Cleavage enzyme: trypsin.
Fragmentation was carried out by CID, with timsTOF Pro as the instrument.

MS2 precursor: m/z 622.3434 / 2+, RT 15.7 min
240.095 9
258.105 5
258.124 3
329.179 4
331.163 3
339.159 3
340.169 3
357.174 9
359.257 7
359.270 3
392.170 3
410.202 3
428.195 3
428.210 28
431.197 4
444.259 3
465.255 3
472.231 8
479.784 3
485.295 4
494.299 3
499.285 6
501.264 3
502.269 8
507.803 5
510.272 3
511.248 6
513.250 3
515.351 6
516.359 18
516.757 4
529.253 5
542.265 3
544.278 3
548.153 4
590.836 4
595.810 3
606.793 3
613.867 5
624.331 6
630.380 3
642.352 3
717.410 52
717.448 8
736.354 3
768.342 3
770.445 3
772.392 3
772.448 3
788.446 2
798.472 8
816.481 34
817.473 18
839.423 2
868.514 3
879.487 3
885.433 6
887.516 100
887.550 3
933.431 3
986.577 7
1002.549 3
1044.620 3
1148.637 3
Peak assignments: 258.105 (ADA internal) | 329.179 (a4) | 339.159 (b4-H2O) | 357.174 (b4) | 410.202 (b5-H2O) | 428.210 (b5) | 444.259 (y9++) | 515.351 (y5) | 798.472 (y8-H2O) | 816.481 (y8) | 887.516 (y9) | 1002.549 (y10)
Putative peptide: LGADADVSAVVVK (probable) / LGADAVDSAVVVK (unlikely)
Two adjacent residues could be the other way round.
Modified residues: none
Theoretical neutral mass: 1242.6820 Da
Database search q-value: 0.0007
Precursor neutral mass: 1242.672 Da
Order not shown by the fragments: L1-A3, D6-S8, A9-K13